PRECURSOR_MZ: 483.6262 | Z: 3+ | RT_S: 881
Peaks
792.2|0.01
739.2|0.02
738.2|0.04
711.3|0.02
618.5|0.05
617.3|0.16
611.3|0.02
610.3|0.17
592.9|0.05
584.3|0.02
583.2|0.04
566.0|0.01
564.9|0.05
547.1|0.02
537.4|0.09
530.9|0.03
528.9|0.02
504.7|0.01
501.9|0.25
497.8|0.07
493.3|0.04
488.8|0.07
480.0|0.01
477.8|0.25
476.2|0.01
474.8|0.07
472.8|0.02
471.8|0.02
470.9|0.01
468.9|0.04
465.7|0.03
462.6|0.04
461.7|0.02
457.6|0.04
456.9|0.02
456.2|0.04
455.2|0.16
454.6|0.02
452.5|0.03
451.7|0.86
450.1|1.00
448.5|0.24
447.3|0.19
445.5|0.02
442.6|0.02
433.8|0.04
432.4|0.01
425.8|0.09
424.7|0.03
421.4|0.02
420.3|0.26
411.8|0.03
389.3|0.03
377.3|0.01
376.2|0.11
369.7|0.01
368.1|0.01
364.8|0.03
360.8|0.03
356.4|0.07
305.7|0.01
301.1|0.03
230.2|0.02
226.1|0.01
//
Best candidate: K(+229.16)PQQQYAK(+229.16) (medium, 80%)
Neutral mass: 1447.857 Da
Labelled peaks:
y1 376.2
y1 isotope 377.3
b5 2+ 420.3
y5 2+ 433.8
y2 447.3
b2 455.2
b2 isotope 456.2
p-H2O 3+ 477.8
y6 2+ 497.8
b6 2+ 501.9
b7 2+ 537.4
b3 583.2
y3 610.3
y3 isotope 611.3
b4 711.3

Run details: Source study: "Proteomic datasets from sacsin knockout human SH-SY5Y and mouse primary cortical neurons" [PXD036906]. In terms of species, the sample is from Mus musculus. The proteins underwent trypsin digestion. The spectra were recorded with CID fragmentation. Fragment m/z values are accurate only to about 0.5.